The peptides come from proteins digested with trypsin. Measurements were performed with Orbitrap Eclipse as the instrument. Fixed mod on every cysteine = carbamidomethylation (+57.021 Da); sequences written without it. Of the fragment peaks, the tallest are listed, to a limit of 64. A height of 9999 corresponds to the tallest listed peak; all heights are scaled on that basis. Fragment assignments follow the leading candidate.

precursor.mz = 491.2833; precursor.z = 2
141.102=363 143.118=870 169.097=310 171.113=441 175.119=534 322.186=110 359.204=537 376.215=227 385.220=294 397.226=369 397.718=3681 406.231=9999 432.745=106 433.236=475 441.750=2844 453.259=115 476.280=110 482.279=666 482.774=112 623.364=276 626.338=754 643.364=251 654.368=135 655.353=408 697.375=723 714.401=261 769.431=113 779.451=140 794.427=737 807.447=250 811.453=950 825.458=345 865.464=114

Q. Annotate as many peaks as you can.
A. y1 (175.119) | y3 (359.204) | y6 (643.364) | y6^2 (322.186) | y7 (714.401) | y8 (811.453) | y8^2 (406.231) | y9^2 (441.750) | b2 (171.113) | b7 (623.364) | b9 (807.447) | y6-NH3 (626.338) | y7-NH3 (697.375) | y8-NH3 (794.427) | y8-H2O^2 (397.226) | y8-NH3^2 (397.718) | y9-NH3 (865.464) | y9-H2O^2 (432.745) | y9-NH3^2 (433.236) | a2 (143.118) | a9 (779.451) | prec-H2O^2 (482.279) | prec-NH3^2 (482.774) | int. AP-CO (141.102) | int. AP (169.097) | int. PAGAR (453.259)

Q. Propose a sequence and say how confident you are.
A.
* VAPAGARPSR (confidence 99%)

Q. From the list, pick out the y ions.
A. y1, y3, y6, y7, y8 and y9.

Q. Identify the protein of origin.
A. RNA-binding protein cp29b (KIW84_061957, A0A9D4W3X4, Pisum sativum), residues 274 to 283.